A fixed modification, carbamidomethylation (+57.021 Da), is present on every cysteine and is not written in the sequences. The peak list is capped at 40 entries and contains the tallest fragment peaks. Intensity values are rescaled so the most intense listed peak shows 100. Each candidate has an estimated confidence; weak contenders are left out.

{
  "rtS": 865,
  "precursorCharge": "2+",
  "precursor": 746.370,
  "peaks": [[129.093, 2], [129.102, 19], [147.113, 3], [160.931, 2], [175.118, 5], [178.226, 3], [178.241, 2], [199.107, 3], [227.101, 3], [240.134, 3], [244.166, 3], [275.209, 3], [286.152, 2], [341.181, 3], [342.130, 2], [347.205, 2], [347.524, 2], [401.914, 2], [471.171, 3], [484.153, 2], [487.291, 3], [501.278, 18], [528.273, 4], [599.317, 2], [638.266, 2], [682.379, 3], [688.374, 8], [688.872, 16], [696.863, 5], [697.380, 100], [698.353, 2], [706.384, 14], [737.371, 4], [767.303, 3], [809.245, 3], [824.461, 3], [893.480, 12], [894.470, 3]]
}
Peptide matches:
#1 REIEAPKS(ph)PGTAR - secure
Modifications: phosphorylation on S8; Calculated monoisotopic mass: 1490.7243 Da; Bonds covered: 7 of 12; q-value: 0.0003
Peak annotations: y1 +R 175.12; y3 +TA 347.21; y5 +PG 501.28; b2 +RE 286.15; b4 +IE 528.27; b5 +A 599.32; b7 +PK 824.46; b8-98 893.48; p-98^2 697.38; p-18^2 737.37

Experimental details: Sample species: Mus musculus. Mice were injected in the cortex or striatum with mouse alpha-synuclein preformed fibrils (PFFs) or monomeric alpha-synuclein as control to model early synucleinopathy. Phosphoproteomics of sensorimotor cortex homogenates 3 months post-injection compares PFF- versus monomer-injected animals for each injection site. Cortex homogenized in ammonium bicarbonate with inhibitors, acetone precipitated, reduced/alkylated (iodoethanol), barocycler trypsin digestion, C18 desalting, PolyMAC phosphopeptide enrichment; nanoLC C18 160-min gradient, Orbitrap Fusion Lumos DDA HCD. Recorded for this sample: strain: C57; material: sensorimotor cortex homogenate; treatment: alpha-synuclein preformed fibrils; time: 3 months post-injection; extract: phosphopeptide enrichment (PolyMAC). Cleavage enzyme: trypsin. Spectra were acquired by HCD fragmentation; the instrument was Orbitrap Fusion Lumos.